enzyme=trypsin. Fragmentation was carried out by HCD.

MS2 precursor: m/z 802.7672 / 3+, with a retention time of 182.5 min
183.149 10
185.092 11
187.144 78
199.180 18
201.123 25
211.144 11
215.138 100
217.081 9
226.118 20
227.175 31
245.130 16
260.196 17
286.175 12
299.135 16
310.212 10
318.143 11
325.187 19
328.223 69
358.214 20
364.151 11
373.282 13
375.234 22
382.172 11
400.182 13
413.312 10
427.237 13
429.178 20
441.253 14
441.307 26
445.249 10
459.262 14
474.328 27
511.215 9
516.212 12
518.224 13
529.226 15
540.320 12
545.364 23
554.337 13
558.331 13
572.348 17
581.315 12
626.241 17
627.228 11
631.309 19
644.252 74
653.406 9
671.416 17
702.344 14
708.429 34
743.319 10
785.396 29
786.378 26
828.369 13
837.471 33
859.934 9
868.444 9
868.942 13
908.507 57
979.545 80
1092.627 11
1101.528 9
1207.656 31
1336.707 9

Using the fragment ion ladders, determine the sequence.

At charge 3+, a precursor m/z of 802.7672 gives a neutral mass of 2405.280 Da.

y series, C-terminal end first, starting from the mass of water plus a proton (19.018):
y2 260.196: +241.178 = a gap, perhaps K + L/I
y3 373.282: +113.086 = L/I
y4 474.328: +101.046 = T
y5 545.364: +71.036 = A
y6 708.429: +163.065 = Y
y7 837.471: +129.042 = E
y8 908.507: +71.036 = A
y9 979.545: +71.038 = A
y10 1092.627: +113.082 = L/I
y11 1207.656: +115.029 = D
y12 1336.707: +129.051 = E
Delta (MH+ - last y): 1069.58 = a stretch of undetermined residues

b ladder as read from the N-terminus, with a proton (1.007) as the base:
b2 215.138: +214.131 = a gap, perhaps L/I + T
b3 328.223: +113.085 = L/I
b4 441.307: +113.084 = L/I
b5 572.348: +131.041 = M
b6 671.416: +99.068 = V

Given the precursor mass, the b ion at 671.416 and the y ion at 1336.707 break bonds that are 399.17 apart: a stretch of undetermined residues

Partial sequence: [gap 214.131]LLMV[gap 399.17]EDLAAEYATL[gap 241.178]. Leu and Ile weigh the same, so both are written L.

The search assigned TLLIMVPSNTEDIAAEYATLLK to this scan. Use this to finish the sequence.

214.131 = TL (calculated 214.132)
399.17 = PSNT (calculated 399.175)
241.178 = LK (calculated 241.179)
Total: 2405.276 Da calculated, 2405.280 Da from the precursor.

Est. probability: 99%
Ion assignments: 185.092 internal PS, 187.144 y(3)^2, 199.180 internal LL-CO, 215.138 b(2), 227.175 internal LL, 245.130 internal IM, 260.196 y(2), 286.175 internal ATL, 299.135 internal PSN, 310.212 b(3)-H2O, 328.223 b(3), 358.214 internal LIM, 364.151 internal AEY, 373.282 y(3), 400.182 internal PSNT, 413.312 a(4), 441.253 internal IMVP, 441.307 b(4), 474.328 y(4), 529.226 internal PSNTE, 545.364 y(5), 554.337 b(5)-H2O, 572.348 b(5), 644.252 internal PSNTED, 653.406 b(6)-H2O, 671.416 b(6), 708.429 y(6), 837.471 y(7), 859.934 y(16)-NH3^2, 868.444 y(16)^2, 868.942 y(16)^2+i, 908.507 y(8), 979.545 y(9), 1092.627 y(10), 1207.656 y(11), 1336.707 y(12)